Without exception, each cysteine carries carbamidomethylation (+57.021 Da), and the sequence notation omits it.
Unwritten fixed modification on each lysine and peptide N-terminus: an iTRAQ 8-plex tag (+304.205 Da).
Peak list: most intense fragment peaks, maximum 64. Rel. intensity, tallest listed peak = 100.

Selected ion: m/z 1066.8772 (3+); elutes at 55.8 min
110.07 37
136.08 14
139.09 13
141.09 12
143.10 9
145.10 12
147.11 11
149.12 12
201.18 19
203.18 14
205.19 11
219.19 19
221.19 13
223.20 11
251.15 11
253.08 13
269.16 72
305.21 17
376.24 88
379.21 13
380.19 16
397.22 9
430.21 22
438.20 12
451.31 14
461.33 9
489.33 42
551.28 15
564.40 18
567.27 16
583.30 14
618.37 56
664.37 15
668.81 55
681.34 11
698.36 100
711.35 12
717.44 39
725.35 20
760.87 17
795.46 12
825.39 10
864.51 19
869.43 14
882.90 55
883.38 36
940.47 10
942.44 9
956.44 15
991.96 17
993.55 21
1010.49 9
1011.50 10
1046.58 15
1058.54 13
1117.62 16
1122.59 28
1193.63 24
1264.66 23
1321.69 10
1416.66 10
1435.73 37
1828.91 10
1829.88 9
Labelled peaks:
564.40: y2
1046.58: y6
1117.62: y7
583.30: b2
795.46: b4
668.81: b8 2+
725.35: b9 2+
760.87: b10 2+
825.39: b11 2+
882.90: b12 2+
956.44: b13 2+
991.96: b14 2+
380.19: internal-LHE
110.07: imm(H)
136.08: imm(Y)
Matches:
1) YDVLHECDIAEDFAVAYGFDKL: strong
Mods: only the fixed ones | Formula: C132[13C]14H216N32[15N]2O44S | Calculated mass: 3197.5841 Da | Precursor mass error: +8.0 ppm | Cleavages seen: 12 of 21 | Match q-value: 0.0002 | Precursor neutral mass: 3197.610 Da | Specificity: one end was not made by the enzyme

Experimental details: The sample was prepared from Penaeus vannamei. Experimental condition: material: hepatopancreas; treatment: white spot syndrome virus infection; time: 12 h post infection. Digested with trypsin. For these measurements the instrument was Q Exactive HF.